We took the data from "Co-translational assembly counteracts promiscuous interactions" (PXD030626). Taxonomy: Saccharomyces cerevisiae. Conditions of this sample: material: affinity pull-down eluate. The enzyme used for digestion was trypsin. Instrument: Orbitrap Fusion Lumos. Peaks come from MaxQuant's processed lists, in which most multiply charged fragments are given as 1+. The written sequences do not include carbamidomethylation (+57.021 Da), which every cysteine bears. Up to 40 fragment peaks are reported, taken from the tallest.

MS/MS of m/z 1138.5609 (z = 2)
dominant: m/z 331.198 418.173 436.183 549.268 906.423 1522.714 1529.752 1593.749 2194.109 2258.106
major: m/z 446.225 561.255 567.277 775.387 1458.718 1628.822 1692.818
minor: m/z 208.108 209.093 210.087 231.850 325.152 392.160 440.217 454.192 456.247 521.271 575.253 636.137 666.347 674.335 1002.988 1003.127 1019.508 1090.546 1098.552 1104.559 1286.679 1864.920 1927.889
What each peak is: 331.20 = y3 +PSK | 446.23 = y4 +D | 561.26 = y5 +D | 674.34 = y6 +L | 775.39 = y7 +T | 906.42 = y8 +M | 1019.51 = y9 +I | 1090.55 = y10 +A | 1522.71 = y14 | 1593.75 = y15 +A | 1692.82 = y16 +V | 1458.72 = y14-CH4SO | 1529.75 = y15-CH4SO | 1628.82 = y16-CH4SO | 208.11 = b2-H2O | 209.09 = b2-NH3 | 454.19 = b5-NH3 | 567.28 = b6-NH3 | 666.35 = b7-NH3 | 456.25 = internal PGSTI
Suggested sequence: QPGSTIVAGDIM[+15.9949]AIMTLDDPSK
Confidence in the match: confident, 99%
Runners-up: none close
Modifications: oxidation on M12; Molecular formula: C96H162N24O35S2; Mass error: -0.1 ppm; Bonds covered: 11 of 21; Protein match: Acetyl-CoA carboxylase (ACC1, Q00955); Position in protein: 753-774